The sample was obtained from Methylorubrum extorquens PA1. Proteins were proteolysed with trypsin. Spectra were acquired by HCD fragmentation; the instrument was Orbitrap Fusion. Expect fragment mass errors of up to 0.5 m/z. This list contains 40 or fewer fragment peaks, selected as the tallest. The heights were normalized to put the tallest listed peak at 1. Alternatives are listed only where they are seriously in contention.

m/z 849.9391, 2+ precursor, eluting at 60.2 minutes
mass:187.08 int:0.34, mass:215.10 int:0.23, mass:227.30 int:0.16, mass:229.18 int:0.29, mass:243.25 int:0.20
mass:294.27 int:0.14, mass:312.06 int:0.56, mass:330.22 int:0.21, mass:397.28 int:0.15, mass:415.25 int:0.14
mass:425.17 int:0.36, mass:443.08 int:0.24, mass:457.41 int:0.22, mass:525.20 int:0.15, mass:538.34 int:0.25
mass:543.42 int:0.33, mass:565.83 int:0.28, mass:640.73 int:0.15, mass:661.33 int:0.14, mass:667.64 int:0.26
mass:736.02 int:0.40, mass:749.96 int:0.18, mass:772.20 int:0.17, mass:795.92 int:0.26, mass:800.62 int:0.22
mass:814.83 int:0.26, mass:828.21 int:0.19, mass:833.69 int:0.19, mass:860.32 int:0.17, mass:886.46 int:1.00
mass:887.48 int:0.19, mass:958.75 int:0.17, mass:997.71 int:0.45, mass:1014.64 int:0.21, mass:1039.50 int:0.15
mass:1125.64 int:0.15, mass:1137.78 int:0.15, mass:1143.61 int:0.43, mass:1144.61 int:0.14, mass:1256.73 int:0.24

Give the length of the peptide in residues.
The peptide has 15 residues.

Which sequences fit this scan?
{"EVTLLEQPFVHDGSK": 0.99}

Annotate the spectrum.
886.46  y_8
1143.61  y_10
736.02  y_13(2+)
425.17  b_4-18
543.42  y_5
229.18  b_2
538.34  b_5-18
1256.73  y_11
1014.64  y_9
330.22  b_3
887.48  y_8+i
525.20  y_5-18
1125.64  y_10-18
415.25  a_4
1144.61  y_10+i